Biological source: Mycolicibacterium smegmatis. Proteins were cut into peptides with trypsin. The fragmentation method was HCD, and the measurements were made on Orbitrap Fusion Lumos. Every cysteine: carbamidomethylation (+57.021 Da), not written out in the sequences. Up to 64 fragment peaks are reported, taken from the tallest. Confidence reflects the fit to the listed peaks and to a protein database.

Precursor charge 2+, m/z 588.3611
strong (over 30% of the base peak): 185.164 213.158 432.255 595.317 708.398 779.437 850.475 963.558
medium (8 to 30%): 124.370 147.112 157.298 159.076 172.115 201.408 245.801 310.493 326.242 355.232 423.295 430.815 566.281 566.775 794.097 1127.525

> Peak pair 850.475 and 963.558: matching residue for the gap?
The gap comes to 113.083. The residue that fits is leucine or isoleucine (L/I), residue mass 113.084.

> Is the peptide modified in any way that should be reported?
The answer is no.

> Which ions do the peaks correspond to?
185.164 → a(2)+
213.158 → b(2)+
326.242 → b(3)+
432.255 → y(4)+
595.317 → y(5)+
708.398 → y(6)+
779.437 → y(7)+
850.475 → y(8)+
963.558 → y(9)+

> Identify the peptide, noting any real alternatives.
VLLAAIYGSLR
Match confidence: 99%
Other candidates: none in contention

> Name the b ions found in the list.
b2 and b3.

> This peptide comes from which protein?
SnoaL-like domain-containing protein (MSMEI_3273, I7G978), residues 53 to 63; number of other genes with the same peptide: 1.